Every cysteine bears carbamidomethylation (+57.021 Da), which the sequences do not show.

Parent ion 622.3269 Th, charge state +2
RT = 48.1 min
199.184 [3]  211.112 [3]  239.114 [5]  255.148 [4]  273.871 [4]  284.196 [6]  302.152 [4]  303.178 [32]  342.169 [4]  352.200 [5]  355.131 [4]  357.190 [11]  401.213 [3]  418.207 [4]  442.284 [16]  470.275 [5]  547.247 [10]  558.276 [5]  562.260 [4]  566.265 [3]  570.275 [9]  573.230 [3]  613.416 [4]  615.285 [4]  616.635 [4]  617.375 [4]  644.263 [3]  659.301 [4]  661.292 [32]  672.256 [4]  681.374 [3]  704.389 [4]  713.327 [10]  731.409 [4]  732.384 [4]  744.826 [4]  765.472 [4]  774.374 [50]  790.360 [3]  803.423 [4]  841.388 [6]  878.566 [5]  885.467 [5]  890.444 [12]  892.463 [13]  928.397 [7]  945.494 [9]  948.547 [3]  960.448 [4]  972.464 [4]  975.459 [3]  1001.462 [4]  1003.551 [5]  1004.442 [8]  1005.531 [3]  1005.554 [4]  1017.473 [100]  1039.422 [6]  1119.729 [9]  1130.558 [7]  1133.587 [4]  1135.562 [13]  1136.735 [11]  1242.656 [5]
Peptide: LIGWLNEDQR, 99%
Modifications: none
Calculated mass: 1242.6357 Da
Bonds covered: 8 of 9
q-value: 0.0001
Protein's organism: Homo sapiens
Neutral mass: 1242.639 Da
Order not shown by the fragments: Q9-R10
Matched peaks: y2 (303.178), y3 (418.207), y4 (547.247), y5 (661.292), y6 (774.374), y7 (960.448), y8 (1017.473), y9 (1130.558), b3 (284.196), b4 (470.275), y5-17 (644.263), a2 (199.184), a4 (442.284), internal IGW (357.190)

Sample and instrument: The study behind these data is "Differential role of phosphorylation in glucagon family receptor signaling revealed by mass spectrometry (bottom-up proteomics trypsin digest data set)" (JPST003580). The sample derives from Homo sapiens. Conditions of this sample: strain: FreeStyle 293-F; material: cells; treatment: glucagon (1-29); dose: 1 µM; time: 10 min. enzyme=trypsin.